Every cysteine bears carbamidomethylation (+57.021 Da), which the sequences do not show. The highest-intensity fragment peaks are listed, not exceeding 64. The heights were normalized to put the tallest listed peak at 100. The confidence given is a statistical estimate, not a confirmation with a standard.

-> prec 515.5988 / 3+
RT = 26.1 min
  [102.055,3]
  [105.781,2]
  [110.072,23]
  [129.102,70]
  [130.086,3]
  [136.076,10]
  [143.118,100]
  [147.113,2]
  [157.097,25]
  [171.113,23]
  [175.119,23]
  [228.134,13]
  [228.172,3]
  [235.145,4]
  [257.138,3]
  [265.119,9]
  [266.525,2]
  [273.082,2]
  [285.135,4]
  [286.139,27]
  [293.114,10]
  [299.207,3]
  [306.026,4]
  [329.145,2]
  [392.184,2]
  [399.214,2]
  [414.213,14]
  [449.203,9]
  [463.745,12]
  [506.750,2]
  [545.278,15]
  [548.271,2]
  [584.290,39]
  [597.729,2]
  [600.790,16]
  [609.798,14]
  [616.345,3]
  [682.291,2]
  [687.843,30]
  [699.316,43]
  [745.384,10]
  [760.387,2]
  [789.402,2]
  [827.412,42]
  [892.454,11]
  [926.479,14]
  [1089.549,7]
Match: AVGVEYVKN[+0.9840]GQSHR, 0.99
Mods: deamidation on N9 | Theoretical neutral mass: 1543.7743 Da | Explained intensity: 90% | Bond coverage: 10 of 13 | Taxon: Homo sapiens | Order not fixed by the main ion series: A1-V2, G10-Q11, S12-H13
Peak labels: 143.12 (a2) | 129.10 (internal VG-CO) | 699.32 (y6) | 827.41 (y7) | 584.29 (y5) | 687.84 (y12(2+)) | 286.14 (internal GVE) | 157.10 (internal VG) | 171.11 (b2) | 175.12 (y1) | 110.07 (immonium H) | 600.79 (y10-H2O(2+)) | 545.28 (y9(2+)) | 414.21 (y7(2+)) | 926.48 (y8) | 609.80 (y10(2+)) | 228.13 (b3) | 463.75 (y8(2+)) | 136.08 (immonium Y) | 293.11 (internal EY) | 449.20 (internal GVEY) | 265.12 (internal EY-CO) | 1089.55 (y9) | 102.06 (immonium E) | 228.17 (internal VK) | 392.18 (internal VEY) | 399.21 (y3) | 682.29 (y6-NH3)

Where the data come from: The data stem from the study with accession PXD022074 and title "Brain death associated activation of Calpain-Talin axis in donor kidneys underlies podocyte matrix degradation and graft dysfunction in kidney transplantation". Biological source: Homo sapiens. The sample: run type: fraction series; material: kidney cortex biopsy, pooled; fraction: gel slice 12. Protein cleavage by trypsin. The experiment used Q Exactive HF as its mass spectrometer.